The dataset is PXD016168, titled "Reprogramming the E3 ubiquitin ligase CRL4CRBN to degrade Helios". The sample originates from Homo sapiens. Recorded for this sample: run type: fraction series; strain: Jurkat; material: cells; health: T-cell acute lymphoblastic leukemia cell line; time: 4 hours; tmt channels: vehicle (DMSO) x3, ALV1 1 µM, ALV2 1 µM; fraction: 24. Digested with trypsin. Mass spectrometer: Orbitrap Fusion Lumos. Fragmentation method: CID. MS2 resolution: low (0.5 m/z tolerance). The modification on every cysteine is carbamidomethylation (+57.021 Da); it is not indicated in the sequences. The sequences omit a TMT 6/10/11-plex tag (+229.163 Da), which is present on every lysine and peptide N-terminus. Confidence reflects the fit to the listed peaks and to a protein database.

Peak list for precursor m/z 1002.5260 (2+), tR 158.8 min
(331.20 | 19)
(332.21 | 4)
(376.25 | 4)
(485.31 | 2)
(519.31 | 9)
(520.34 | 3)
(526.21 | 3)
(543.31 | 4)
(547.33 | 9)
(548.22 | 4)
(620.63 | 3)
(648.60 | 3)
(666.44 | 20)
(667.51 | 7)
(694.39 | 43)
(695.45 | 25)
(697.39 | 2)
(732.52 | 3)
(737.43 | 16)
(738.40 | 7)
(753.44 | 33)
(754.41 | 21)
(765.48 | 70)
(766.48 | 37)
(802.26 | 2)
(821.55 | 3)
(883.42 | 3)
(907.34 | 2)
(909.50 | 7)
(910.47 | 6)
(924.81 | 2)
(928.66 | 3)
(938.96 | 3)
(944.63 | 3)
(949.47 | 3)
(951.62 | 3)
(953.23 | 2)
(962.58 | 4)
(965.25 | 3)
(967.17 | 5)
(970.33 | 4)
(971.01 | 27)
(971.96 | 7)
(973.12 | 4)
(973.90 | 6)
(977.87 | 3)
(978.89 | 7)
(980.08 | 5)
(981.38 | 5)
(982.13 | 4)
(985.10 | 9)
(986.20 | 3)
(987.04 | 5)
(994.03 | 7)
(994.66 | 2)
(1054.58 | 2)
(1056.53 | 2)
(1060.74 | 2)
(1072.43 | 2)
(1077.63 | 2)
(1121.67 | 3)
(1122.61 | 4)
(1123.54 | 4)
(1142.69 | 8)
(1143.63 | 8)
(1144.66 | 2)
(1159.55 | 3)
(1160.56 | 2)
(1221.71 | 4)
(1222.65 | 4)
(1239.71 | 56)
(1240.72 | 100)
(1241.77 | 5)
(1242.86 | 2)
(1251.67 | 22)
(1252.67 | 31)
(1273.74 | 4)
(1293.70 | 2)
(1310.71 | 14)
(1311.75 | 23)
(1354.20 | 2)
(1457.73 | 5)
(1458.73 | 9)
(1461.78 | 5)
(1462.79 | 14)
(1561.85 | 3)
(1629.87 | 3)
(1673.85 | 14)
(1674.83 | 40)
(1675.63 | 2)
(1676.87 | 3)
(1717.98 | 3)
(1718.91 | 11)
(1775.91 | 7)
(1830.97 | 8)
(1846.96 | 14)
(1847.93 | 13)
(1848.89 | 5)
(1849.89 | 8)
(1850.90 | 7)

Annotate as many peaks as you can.
331.20 (y3 +GVR), 543.31 (y5 +PD), 753.44 (y7 +PL), 1142.69 (y10 +PYE), 1239.71 (y11 +P), 1310.71 (y12 +A), 1457.73 (y13 +F), 1717.98 (y15 +PY), 547.33 (b3 +GPY), 694.39 (b4 +F), 765.48 (b5 +A), 1122.61 (b8 +PPY), 1251.67 (b9 +E), 1461.78 (b11 +PL), 1673.85 (b13 +PD), 526.21 (y5-NH3), 1221.71 (y11-H2O), 1222.65 (y11-NH3), 1293.70 (y12-NH3), 519.31 (a3), 666.44 (a4), 737.43 (a5), 548.22 (b3 isotope), 695.45 (b4 isotope), 766.48 (b5 isotope)

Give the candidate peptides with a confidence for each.
* GPYFAPPYEPLPDGVR (99%)

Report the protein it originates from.
DNA topoisomerase I, mitochondrial (TOP1MT, Q969P6), residues 60 to 75.